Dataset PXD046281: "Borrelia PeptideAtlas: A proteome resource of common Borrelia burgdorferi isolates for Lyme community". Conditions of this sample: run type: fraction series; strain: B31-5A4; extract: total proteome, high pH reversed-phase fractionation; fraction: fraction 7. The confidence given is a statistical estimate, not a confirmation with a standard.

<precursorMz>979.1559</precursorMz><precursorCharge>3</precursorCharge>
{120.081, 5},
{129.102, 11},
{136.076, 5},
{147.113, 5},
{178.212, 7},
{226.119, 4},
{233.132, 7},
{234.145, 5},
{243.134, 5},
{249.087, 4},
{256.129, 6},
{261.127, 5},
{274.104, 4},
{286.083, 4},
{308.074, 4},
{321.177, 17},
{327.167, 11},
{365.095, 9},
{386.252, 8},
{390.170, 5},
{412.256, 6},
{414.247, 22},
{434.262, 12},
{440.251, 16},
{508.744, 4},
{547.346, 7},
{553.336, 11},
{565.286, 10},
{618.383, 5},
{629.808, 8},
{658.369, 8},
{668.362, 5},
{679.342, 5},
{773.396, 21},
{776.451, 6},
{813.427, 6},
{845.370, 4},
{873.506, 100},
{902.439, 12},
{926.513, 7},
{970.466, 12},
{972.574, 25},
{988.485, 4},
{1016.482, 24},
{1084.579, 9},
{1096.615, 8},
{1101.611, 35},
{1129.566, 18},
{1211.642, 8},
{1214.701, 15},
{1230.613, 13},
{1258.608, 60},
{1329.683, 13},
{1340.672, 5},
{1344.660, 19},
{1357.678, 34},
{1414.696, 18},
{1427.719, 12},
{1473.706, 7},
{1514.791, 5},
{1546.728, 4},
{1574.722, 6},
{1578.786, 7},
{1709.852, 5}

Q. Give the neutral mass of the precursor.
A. That works out to 2934.446 Da: (m/z − 1.00728) × 3.

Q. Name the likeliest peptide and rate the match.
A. SRGLPFDENLEVGC(cam)M(ox)IEVPSAALISSK
Estimated probability: 0.99

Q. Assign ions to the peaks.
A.
| m/z | ion |
|---|---|
| 147.113 | y1 +K |
| 234.145 | y2 +S |
| 321.177 | y3 +S |
| 434.262 | y4 +I |
| 547.346 | y5 +L |
| 618.383 | y6 +A |
| 776.451 | y8 +SA |
| 873.506 | y9 +P |
| 972.574 | y10 +V |
| 1101.611 | y11 +E |
| 1214.701 | y12 +I |
| 1578.786 | y15 +GC(cam)M(ox) |
| 414.247 | b4 |
| 658.369 | b6 +PF |
| 773.396 | b7 +D |
| 902.439 | b8 +E |
| 1016.482 | b9 +N |
| 508.744 | b9 2+ |
| 1129.566 | b10 +L |
| 565.286 | b10 2+ |
| 1258.608 | b11 +E |
| 629.808 | b11 2+ |
| 1357.678 | b12 +V |
| 679.342 | b12 2+ |
| 1414.696 | b13 +G |
| 1574.722 | b14 +C(cam) |
| 129.102 | y1-H2O |
| 1514.791 | y15-CH4SO |
| 386.252 | a4 |
| 988.485 | a9 |
| 1230.613 | a11 |
| 1329.683 | a12 |
| 1546.728 | a14 |
| 233.132 | M(ox)I-CO internal |
| 243.134 | LE internal |
| 256.129 | PSA internal |
| 261.127 | M(ox)I internal |
| 308.074 | C(cam)M(ox) internal |
| 327.167 | PSAA internal |
| 365.095 | GC(cam)M(ox) internal |
| 390.170 | M(ox)IE internal |
| 440.251 | PSAAL internal |
| 553.336 | PSAALI internal |
| 120.081 | immonium F |

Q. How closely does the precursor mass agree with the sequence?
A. The calculated m/z equals 979.1562; accordingly, the error equals -0.3 ppm.